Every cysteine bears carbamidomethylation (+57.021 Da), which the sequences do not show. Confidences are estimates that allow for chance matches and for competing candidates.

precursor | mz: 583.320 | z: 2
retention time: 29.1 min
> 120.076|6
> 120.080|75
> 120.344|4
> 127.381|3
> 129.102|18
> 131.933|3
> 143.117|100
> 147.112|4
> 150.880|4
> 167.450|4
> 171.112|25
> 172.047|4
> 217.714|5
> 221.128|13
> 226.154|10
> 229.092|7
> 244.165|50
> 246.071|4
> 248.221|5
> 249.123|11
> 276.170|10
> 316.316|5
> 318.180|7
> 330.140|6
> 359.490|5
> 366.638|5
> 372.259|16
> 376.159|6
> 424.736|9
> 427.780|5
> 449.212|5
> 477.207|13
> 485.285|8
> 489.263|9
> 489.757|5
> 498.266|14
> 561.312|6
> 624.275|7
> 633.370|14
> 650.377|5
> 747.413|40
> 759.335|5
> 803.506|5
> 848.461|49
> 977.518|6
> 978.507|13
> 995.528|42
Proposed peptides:
1) GIFTNNFKPK 0.99
Mods: none
Formula: C55H84N14O14
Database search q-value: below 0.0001
Source protein: Hypothetical lipoprotein (Fjoh_1342, A5FK97)
Neutral mass: 1164.625 Da
Order taken from the database: G1-I2, N6-F7
Labelled peaks:
| m/z | ion |
|---|---|
| 147.112 | y1 |
| 244.165 | y2 |
| 372.259 | y3 |
| 633.370 | y5 |
| 747.413 | y6 |
| 848.461 | y7 |
| 424.736 | y7++ |
| 995.528 | y8 |
| 498.266 | y8++ |
| 171.112 | b2 |
| 318.180 | b3 |
| 129.102 | y1-H2O |
| 226.154 | y2-H2O |
| 977.518 | y8-H2O |
| 978.507 | y8-NH3 |
| 489.263 | y8-H2O++ |
| 489.757 | y8-NH3++ |
| 143.117 | a2 |
| 221.128 | internal FT-CO |
| 229.092 | internal NN |
| 249.123 | internal FT |
| 276.170 | internal FK |
| 330.140 | internal TNN |
| 376.159 | internal NNF |
| 477.207 | internal FTNN |
| 120.080 | imm(F) |

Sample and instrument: Organism of origin: Flavobacterium johnsoniae UW101. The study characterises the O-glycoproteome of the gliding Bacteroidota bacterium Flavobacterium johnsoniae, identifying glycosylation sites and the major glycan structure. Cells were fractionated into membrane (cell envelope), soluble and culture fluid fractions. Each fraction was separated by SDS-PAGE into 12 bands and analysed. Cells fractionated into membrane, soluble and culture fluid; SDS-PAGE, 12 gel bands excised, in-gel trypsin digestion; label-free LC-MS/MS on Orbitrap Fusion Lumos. Peptides were produced with trypsin as the protease. Acquired on Orbitrap Fusion Lumos.